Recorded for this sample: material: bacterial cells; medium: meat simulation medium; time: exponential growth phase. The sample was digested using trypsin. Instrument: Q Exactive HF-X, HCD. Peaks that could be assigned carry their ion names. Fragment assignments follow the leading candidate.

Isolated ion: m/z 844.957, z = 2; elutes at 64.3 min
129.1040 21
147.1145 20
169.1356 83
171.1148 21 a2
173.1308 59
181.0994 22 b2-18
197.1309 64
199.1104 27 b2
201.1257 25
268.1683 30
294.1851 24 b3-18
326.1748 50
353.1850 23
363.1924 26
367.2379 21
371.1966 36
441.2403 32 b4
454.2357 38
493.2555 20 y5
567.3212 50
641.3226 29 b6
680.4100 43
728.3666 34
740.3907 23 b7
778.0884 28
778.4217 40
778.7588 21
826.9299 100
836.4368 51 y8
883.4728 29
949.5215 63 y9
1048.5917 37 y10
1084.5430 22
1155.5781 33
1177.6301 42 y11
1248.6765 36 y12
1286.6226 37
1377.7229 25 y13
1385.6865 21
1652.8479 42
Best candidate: PTLEAEVITELGGFGR
Probability correct: 0.99
Lower-ranked matches: none in contention
Modified residues: none; Formula: C75H121N19O25; Observed mass: 1687.899 Da; Specificity: one end was not made by the enzyme; Residues whose order the peaks leave open: P1-T2, T9-L11, G12-R16